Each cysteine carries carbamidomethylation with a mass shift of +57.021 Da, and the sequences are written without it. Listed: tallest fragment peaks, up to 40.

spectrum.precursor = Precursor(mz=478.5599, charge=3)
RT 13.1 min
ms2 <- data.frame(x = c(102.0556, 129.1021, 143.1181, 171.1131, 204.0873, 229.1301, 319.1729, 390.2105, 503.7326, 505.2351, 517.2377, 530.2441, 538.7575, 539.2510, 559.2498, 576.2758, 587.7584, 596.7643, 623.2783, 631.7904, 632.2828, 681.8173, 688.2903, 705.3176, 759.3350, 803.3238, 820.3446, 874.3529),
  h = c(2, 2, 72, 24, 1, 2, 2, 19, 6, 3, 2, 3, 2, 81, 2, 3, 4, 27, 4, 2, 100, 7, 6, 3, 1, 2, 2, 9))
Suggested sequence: AVADTRDQ[Deamidated]ADGSRA, 0.99
Elemental formula: C55H92N20O25 | Taxon: Homo sapiens | Observed mass: 1432.658 Da
Explained peaks: 632.28 y12^2 | 539.25 y10^2 | 143.12 a2 | 596.76 y11^2 | 171.11 b2 | 390.21 y4 | 681.82 y13^2 | 688.29 y7-NH3 | 587.76 y11-H2O^2 | 623.28 y12-H2O^2 | 505.24 y5 | 576.28 y6 | 705.32 y7 | 530.24 y10-H2O^2 | 820.34 y8 | 229.13 y2-NH3 | 559.25 y6-NH3 | 803.32 y8-NH3

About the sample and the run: Taxon: Homo sapiens. The study asks whether peptides from dietary cow's milk proteins pass into human breast milk. Breast milk from mothers drinking a cup of bovine milk daily was compared, in blinded assays, with milk from mothers on a strict dairy-free diet, using LC-MS/MS peptide identification alongside Western blot and ELISA. The sample: material: breast milk. The spectra were recorded with HCD fragmentation.